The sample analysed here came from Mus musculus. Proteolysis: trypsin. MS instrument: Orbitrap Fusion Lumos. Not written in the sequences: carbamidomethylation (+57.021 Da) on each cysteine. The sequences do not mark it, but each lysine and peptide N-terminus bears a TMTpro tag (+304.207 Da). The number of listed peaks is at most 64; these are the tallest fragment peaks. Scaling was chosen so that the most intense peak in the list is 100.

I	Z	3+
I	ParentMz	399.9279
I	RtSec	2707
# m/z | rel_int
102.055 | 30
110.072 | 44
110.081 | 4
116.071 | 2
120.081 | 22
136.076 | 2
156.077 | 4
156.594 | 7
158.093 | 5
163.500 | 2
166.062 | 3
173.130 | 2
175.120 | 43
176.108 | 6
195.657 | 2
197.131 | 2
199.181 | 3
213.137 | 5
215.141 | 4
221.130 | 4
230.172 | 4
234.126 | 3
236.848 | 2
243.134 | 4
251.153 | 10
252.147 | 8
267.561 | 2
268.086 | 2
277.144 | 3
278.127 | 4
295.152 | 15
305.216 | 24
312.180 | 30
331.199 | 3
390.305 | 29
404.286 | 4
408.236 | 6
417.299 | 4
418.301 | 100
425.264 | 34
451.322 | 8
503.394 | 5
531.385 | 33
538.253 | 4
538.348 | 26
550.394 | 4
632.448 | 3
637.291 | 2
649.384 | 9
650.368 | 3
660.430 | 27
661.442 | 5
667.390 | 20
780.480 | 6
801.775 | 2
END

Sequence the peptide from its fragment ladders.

The neutral mass of the precursor (m/z 399.9279, 3+) is 1196.762 Da.

The y ions, taken from the C-terminus, build up from water plus a proton (19.018):
y1 175.120: +156.102 = R
y2 312.180: +137.060 = H
y3 425.264: +113.084 = L/I
y4 538.348: +113.084 = L/I
y5 667.390: +129.042 = E
y6 780.480: +113.090 = L/I
How far from the last y ion to MH+? 417.29 = L/I with the terminal +304.21

The b ladder begins at 1.007 (a proton) and is read from the N-terminus:
b1 418.301: +417.294 = L/I with the terminal +304.21
b2 531.385: +113.084 = L/I
b3 660.430: +129.045 = E

It matches LLELLHR, which is 1196.757 Da by calculation. The mass differences alone cannot distinguish L from I.

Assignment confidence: very strong
Ions assigned:
imm(E): 102.055
imm(H): 110.072
y2²⁺: 156.594
y1-NH3: 158.093
y1: 175.120
y3²⁺: 213.137
int LE-CO: 215.141
int LE: 243.134
int LH: 251.153
y2-NH3: 295.152
cleaved tag: 305.216
y2: 312.180
a1: 390.305
y3-NH3: 408.236
b1: 418.301
y3: 425.264
a2: 503.394
b2: 531.385
y4: 538.348
y5-H2O: 649.384
y5-NH3: 650.368
b3: 660.430
y5: 667.390
y6: 780.480